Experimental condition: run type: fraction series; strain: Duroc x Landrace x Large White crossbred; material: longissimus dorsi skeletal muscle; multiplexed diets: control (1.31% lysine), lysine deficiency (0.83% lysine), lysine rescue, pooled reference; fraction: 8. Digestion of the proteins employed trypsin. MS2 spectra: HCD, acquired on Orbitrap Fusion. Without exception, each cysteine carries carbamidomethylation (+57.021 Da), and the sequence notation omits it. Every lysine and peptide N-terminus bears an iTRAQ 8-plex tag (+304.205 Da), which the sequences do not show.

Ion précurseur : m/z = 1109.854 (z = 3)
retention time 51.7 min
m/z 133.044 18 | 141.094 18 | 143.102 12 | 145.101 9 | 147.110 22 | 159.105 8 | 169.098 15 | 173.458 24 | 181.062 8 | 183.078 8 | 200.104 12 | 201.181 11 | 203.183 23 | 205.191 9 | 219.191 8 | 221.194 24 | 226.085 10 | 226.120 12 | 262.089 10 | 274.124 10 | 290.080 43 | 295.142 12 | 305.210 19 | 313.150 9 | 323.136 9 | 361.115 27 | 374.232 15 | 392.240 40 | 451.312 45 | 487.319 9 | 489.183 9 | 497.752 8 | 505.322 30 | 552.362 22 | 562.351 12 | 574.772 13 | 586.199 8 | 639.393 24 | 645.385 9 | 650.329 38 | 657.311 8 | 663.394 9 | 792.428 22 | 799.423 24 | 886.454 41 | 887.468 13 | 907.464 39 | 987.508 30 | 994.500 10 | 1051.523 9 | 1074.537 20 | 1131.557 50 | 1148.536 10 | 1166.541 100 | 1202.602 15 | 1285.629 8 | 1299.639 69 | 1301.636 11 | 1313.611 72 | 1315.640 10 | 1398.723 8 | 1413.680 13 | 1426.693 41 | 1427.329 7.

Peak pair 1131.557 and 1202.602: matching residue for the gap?
Subtraction gives 71.045, which matches the residue mass of alanine (A) (71.037).

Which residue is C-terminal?
Lysine, written K.

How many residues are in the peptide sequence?
26 residues.

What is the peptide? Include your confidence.
SLGTEDSGDFICEAQNPAGSTSCSTK, 99%

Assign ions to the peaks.
1166.541 (b(9)), 1313.611 (b(10)), 1299.639 (y(10)), 1131.557 (y(8)), 451.312 (y(1)), 290.080 (int. CE), 886.454 (y(5)), 1426.693 (b(11)), 392.240 (b(1)), 907.464 (b(6)), 650.329 (y(10)++), 505.322 (b(2)), 987.508 (y(6)), 361.115 (int. CEA), 639.393 (y(3)), 799.423 (y(4)), 792.428 (b(5)), 552.362 (y(2)), 1074.537 (y(7)), 305.210 (tag ion), 133.044 (Imm-C(cam)), 1202.602 (y(9)), 169.098 (int. PA), 1413.680 (y(11)), 200.104 (int. AQ), 562.351 (b(3)), 994.500 (b(7)), 1148.536 (b(9)-H2O), 313.150 (int. PAGS), 487.319 (b(2)-H2O), 645.385 (b(4)-H2O), 1051.523 (b(8)), 663.394 (b(4))

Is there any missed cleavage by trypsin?
None.